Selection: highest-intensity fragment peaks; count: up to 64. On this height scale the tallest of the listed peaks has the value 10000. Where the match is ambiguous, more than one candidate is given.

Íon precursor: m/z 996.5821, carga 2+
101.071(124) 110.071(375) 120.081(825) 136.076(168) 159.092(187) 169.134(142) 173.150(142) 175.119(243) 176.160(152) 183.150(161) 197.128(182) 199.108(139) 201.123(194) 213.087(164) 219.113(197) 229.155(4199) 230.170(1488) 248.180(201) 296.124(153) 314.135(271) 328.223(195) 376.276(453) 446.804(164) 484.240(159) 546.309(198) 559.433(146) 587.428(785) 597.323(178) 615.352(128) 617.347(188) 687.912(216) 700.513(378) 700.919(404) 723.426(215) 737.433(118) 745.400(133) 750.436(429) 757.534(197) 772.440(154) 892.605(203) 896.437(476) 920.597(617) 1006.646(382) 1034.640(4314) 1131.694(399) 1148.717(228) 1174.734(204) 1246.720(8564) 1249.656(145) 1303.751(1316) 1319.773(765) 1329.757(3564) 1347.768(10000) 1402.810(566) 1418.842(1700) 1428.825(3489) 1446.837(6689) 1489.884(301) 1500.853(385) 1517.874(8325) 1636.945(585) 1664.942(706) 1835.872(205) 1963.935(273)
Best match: (+229.16)-K(+229.16)IGYNPDTVAFVPI
Est. probability: 99%
Modifications: a TMT 6/10/11-plex tag on the N-terminus and a TMT 6/10/11-plex tag on K1; Chemical formula: C89[13C]8H152N18[15N]2O24; Share of listed intensity explained: 89%; Backbone bonds with an ion: 12 of 13; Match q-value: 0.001; Precursor neutral mass: 1991.150 Da; Cleavage: one end was not made by the enzyme
What each peak is: 120.081 -> Imm-F, 136.076 -> Imm-Y, 169.134 -> VP-CO internal, 197.128 -> VP internal, 201.123 -> TV internal, 213.087 -> PD internal, 219.113 -> AF internal, 229.155 -> y2, 230.170 -> cleaved tag, 296.124 -> PDT-H2O internal, 314.135 -> PDT internal, 328.223 -> y3, 484.240 -> PDTVA internal, 559.433 -> a1, 587.428 -> b1, 615.352 -> b7-NH3²⁺, 700.513 -> b2, 750.436 -> b10-H2O²⁺, 757.534 -> b3, 892.605 -> a4, 920.597 -> b4, 1006.646 -> a5, 1034.640 -> b5, 1131.694 -> b6, 1246.720 -> b7, 1319.773 -> a8, 1329.757 -> b8-H2O, 1347.768 -> b8, 1418.842 -> a9, 1428.825 -> b9-H2O, 1446.837 -> b9, 1489.884 -> a10, 1500.853 -> b10-NH3, 1517.874 -> b10, 1636.945 -> a11, 1664.942 -> b11

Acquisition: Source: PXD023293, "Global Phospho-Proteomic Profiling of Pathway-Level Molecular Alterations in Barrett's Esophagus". Source organism: Homo sapiens. Sample details: material: esophageal biopsy; multiplexed: Barrett's esophagus, paired adjacent normal and non-Barrett's control biopsies. Enzyme: trypsin. Instrument = Q Exactive HF-X. Charge deconvolution was applied to those fragments whose charge was readable.